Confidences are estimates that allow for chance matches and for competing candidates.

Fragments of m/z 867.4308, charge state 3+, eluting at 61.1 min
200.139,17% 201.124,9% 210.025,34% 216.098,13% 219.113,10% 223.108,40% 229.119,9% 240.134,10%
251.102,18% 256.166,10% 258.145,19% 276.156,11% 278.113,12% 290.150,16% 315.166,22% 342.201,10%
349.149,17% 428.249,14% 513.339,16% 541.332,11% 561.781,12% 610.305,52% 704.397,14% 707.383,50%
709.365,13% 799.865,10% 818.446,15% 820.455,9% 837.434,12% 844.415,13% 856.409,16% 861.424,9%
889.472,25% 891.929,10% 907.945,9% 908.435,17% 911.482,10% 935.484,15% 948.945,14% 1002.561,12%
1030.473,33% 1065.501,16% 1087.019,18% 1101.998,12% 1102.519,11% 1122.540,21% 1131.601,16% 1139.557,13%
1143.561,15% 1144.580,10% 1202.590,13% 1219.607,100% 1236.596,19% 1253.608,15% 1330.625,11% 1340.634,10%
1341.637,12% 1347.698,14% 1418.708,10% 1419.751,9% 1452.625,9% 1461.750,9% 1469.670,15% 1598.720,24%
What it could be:
* KADLLYNAIEESNGFFRC(+57.02)PVEK, probability 0.99
PTMs: carbamidomethylation on C18 | Chemical formula: C116H178N30O36S | Intensity explained: 51% | Backbone bonds with an ion: 15 of 21 | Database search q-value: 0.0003 | Stretches of unproven order: G14-F15, F16-V20, E21-K22
Marked peaks:
y2	276.156
y7	935.484
y9	1139.557
y10	1253.608
y11	1340.634
y12	1469.670
y13	1598.720
y13++	799.865
y14++	856.409
y15++	891.929
y16++	948.945
y17++	1030.473
y18++	1087.019
y19++	1143.561
y21++	1236.596
b2	200.139
b3	315.166
b4	428.249
b5	541.332
b6	704.397
b7	818.446
b8	889.472
b9	1002.561
b10	1131.601
b12	1347.698
y2-H2O	258.145
y8-NH3	1065.501
y9-NH3	1122.540
y9-NH3++	561.781
a5	513.339
p-H2O+++	861.424
int(DL-CO)	201.124
int(DL)	229.119
int(YN)	278.113
int(DLL)	342.201
int(YNA)	349.149
y11 M+1	1341.637

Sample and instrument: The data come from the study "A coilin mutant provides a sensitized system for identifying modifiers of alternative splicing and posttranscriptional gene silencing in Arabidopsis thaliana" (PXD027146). The sample was obtained from Arabidopsis thaliana. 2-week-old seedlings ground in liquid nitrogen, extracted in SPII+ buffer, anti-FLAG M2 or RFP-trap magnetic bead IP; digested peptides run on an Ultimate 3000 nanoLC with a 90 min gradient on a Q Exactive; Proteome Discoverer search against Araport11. Sample details: strain: Col-0; material: seedlings; time: 2 weeks old. Protease: trypsin. Mass spectrometer Q Exactive, fragmentation HCD.